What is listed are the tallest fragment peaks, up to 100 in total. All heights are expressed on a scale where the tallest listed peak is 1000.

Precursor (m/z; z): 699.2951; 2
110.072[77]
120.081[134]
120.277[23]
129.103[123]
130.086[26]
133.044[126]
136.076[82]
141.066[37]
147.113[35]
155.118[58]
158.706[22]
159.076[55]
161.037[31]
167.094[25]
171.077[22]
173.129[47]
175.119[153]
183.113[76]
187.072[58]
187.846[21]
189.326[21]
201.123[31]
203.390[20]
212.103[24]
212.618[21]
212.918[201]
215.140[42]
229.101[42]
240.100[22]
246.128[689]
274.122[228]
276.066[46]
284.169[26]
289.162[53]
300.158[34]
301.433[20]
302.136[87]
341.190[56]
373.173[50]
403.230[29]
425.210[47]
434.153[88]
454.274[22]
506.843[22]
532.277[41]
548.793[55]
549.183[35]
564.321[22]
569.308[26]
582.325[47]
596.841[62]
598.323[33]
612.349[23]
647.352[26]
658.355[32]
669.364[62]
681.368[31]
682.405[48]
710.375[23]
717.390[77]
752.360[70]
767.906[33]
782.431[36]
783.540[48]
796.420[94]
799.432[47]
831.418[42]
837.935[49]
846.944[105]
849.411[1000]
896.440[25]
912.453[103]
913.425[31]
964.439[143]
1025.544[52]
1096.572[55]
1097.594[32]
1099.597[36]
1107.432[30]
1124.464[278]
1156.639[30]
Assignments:
133.044  a1
136.076  immonium Y
175.119  y1
246.128  a2
274.122  b2
276.066  internal C(cam)D
403.230  y3
425.210  y7(2+)
434.153  b3
532.277  y4
549.183  b4
752.360  y6
849.411  y7
964.439  y8
1124.464  y9
Proposed peptide: C(cam)LC(cam)DPGYELDR
Assignment confidence: 0.99
Other contenders: n/a
PTMs: carbamidomethylation on C1 and carbamidomethylation on C3 | Elemental formula: C57H88N16O21S2 | Calculated monoisotopic mass: 1396.5751 Da | Mass error: +0.4 ppm | Intensity explained: 50% | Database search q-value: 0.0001 | Organism: Danio rerio | Order not fixed by the main ion series: C1-L2, G6-Y7, L9-D10

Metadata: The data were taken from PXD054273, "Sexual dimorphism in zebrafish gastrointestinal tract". Species: Danio rerio. Sample details: material: gastrointestinal tract. Digested with trypsin. Instrument = Q Exactive HF; fragmentation = HCD.